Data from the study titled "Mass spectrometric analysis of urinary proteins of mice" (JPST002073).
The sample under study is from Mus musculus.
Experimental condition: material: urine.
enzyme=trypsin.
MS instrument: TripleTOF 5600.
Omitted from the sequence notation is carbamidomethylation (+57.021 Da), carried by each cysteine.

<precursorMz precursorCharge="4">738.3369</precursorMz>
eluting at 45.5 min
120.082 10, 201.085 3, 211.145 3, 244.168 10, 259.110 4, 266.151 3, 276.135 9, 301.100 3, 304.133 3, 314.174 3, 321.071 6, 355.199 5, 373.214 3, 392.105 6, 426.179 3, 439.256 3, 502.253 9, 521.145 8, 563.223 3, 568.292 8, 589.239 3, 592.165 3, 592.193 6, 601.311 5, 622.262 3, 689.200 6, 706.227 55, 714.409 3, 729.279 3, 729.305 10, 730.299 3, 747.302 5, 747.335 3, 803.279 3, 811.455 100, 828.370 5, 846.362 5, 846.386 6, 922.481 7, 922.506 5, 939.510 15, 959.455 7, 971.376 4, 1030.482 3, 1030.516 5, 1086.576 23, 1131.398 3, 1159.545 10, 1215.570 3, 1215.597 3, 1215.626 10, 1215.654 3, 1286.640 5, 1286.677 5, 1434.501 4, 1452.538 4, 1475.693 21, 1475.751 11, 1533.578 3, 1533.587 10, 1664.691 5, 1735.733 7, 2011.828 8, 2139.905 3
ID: CCAEANPPACYGTVLAEFQPLVEEPK
Reliability: secure
Mods: only the fixed ones
Elemental formula: C128H196N32O42S3
Theoretical neutral mass: 2949.3347 Da
Explained intensity: 72%
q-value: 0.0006
Source protein: Albumin (Alb, P07724)
Location: 384-409
Neutral mass: 2949.318 Da
Peak assignments: F immonium at 120.082, internal AE at 201.085, internal PL at 211.145, y2 at 244.168, internal PPA at 266.151, internal FQ at 276.135, internal LAE at 314.174, b2 at 321.071, y3-H2O at 355.199, y3 at 373.214, b3 at 392.105, internal PPAC at 426.179, internal PLVE at 439.256, y4 at 502.253, b4 at 521.145, b5 at 592.193, y5 at 601.311, b6-NH3 at 689.200, b6 at 706.227, y6 at 714.409, b7 at 803.279, y7 at 811.455, y8-NH3 at 922.481, y8 at 939.510, b9 at 971.376, y9 at 1086.576, b10 at 1131.398, y22++ at 1215.597, y10 at 1215.626, y11 at 1286.677, b13-H2O at 1434.501, b13 at 1452.538, b14-H2O at 1533.587, b15 at 1664.691, b16 at 1735.733, b18 at 2011.828, b19 at 2139.905